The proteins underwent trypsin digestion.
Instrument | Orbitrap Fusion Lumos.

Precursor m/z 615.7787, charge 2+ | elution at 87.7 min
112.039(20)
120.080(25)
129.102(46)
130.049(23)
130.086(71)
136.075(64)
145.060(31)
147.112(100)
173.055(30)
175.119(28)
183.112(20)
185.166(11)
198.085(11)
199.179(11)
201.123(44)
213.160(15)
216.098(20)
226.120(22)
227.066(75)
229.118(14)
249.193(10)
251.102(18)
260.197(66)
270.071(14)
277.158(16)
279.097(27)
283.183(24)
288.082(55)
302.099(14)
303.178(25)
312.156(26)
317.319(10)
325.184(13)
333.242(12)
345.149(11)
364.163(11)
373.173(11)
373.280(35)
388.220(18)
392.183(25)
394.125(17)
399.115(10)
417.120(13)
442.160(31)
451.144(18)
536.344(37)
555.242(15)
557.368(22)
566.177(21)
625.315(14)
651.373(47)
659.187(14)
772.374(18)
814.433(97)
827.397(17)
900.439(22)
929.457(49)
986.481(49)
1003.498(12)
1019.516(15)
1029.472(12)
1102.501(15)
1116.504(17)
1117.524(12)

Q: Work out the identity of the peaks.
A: 147.112 -> y1 | 260.197 -> y2 | 373.280 -> y3 | 536.344 -> y4 | 651.373 -> y5 | 814.433 -> y6 | 929.457 -> y7 | 986.481 -> y8 | 130.049 -> b1 | 302.099 -> b3 | 417.120 -> b4 | 129.102 -> y1-H2O | 130.086 -> y1-NH3 | 227.066 -> b2-H2O | 399.115 -> b4-H2O | 145.060 -> int DG-CO | 173.055 -> int DG | 251.102 -> int DY-CO | 279.097 -> int DY | 288.082 -> int DGD | 392.183 -> int DYL | 394.125 -> int DYD | 442.160 -> int YDY | 451.144 -> int DGDY | 555.242 -> int YDYL | 136.075 -> imm. Y

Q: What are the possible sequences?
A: (+42.01)-SDGDYDYLIK (firm)

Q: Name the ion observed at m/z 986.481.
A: m/z 986.481 is y8: the last 8 residues (GDYDYLIK), charge 1+.

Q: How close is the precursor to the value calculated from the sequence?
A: Theoretical m/z 615.7799; mass error -1.9 ppm.

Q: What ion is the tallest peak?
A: At m/z 147.112: y1, corresponding to the last residue (K), charge 1+.

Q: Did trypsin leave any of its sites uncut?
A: There are none.